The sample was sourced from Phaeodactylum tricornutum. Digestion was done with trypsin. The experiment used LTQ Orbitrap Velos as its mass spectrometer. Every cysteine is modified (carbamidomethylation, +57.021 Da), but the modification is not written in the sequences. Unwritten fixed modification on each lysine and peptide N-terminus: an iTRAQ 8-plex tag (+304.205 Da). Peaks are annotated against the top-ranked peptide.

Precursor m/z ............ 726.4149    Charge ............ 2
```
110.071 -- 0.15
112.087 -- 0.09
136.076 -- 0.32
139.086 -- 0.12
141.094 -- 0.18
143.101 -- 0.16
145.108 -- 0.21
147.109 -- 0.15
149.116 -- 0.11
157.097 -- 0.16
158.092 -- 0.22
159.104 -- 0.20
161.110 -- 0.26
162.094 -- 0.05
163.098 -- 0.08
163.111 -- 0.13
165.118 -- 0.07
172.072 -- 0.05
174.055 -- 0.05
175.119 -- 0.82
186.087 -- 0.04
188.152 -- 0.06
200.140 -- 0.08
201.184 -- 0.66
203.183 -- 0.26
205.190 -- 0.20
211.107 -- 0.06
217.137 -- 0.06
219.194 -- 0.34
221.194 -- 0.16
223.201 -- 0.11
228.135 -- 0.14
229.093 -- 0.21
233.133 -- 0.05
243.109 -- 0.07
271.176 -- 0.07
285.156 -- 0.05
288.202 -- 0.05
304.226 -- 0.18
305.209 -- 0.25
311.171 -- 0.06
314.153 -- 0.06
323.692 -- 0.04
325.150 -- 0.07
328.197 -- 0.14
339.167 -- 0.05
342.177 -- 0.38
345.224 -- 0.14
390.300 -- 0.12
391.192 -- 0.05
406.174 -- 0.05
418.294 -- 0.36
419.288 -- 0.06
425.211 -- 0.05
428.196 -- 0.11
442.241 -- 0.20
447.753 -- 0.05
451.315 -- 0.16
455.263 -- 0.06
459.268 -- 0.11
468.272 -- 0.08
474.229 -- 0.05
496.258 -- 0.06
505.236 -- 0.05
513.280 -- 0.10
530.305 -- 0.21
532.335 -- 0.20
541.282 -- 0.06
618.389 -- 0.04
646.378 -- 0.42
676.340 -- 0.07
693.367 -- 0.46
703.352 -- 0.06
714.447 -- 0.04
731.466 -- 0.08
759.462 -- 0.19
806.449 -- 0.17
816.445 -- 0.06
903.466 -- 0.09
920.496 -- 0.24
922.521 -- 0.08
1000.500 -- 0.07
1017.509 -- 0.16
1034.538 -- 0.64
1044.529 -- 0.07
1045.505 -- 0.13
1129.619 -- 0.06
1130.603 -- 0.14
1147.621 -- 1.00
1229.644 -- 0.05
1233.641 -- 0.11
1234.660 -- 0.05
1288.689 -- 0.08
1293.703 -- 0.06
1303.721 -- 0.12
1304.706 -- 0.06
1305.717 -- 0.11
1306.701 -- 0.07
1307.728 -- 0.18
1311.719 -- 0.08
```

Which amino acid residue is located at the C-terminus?
Residue: arginine (R).

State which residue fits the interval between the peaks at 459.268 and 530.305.
Delta = 71.037; match: alanine (A) (residue mass 71.037).

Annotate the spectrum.
175.12 is y1, 288.20 is y2, 345.22 is y3, 459.27 is y4, 530.31 is y5, 693.37 is y6, 806.45 is y7, 920.50 is y8, 1034.54 is y9, 418.29 is b1, 532.34 is b2, 646.38 is b3, 759.46 is b4, 922.52 is b5, 158.09 is y1-NH3, 271.18 is y2-NH3, 328.20 is y3-NH3, 442.24 is y4-NH3, 513.28 is y5-NH3, 676.34 is y6-NH3, 903.47 is y8-NH3, 1017.51 is y9-NH3, 1147.62 is b8-NH3, 390.30 is a1, 618.39 is a3, 731.47 is a4, 172.07 is internal NG, 186.09 is internal AN, 200.14 is internal NI-CO, 228.14 is internal NI, 229.09 is internal NN, 243.11 is internal ANG, 285.16 is internal NGL, 342.18 is internal NNI, 406.17 is internal YANG, 505.24 is internal NNIY, 112.09 is immonium R-NH3, 136.08 is immonium Y

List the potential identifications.
1) LNNIYANGLR: 99%

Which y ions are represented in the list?
y1, y2, y3, y4, y5, y6, y7, y8 and y9.

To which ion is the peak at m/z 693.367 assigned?
m/z 693.367 = y6; the last 6 residues (YANGLR), charge 1+.

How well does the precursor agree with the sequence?
The calculated value is m/z 726.4172, and the resulting error is -3.2 ppm.